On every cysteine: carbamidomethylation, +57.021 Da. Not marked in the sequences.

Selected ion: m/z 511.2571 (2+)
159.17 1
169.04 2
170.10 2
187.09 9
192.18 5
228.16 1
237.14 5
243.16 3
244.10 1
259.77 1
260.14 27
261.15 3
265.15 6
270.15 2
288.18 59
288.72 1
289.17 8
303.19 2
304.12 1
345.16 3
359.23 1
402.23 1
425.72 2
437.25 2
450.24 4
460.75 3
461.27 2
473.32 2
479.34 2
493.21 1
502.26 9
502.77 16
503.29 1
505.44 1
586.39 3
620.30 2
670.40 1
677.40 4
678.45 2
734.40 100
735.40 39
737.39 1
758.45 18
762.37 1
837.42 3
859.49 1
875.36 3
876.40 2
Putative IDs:
1) TWGGGIM[+15.9949]GVK, confident, 99%
Mods: oxidation on M7
Mass error: -6.5 ppm
Bonds covered: 5 of 9
Source protein: 60S ribosomal protein L7a (AB1Y20_004130, A0AB34J8A0)
Position in protein: 240-249
Precursor neutral mass: 1020.500 Da
Stretches of unproven order: G4-I6, M7-V9
Assigned peaks: 260.14 a2; 288.18 b2; 345.16 b3; 450.24 y4; 460.75 y9^2+; 502.26 prec-H2O^2+; 677.40 y7; 678.45 y7 13C; 734.40 y8; 735.40 y8 13C; 758.45 b8-H2O; 875.36 b9; 876.40 b9 13C

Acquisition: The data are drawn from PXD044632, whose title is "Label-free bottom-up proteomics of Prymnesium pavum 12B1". Biological source: Prymnesium parvum. Bottom-up label-free proteomics of the haptophyte alga Prymnesium parvum strain 12B1, aimed at finding tryptic peptides that confirm expression of the putative giant PKZILLA polyketide synthase proteins. One cell pellet was digested and injected three times as technical replicates. Recorded for this sample: strain: 12B1; material: lyophilized cell pellet; extract: tryptic peptides (urea/SDS lysate). Digested with trypsin. MS2 spectra: CID, acquired on Orbitrap Fusion. Fragment m/z values are accurate only to about 0.5.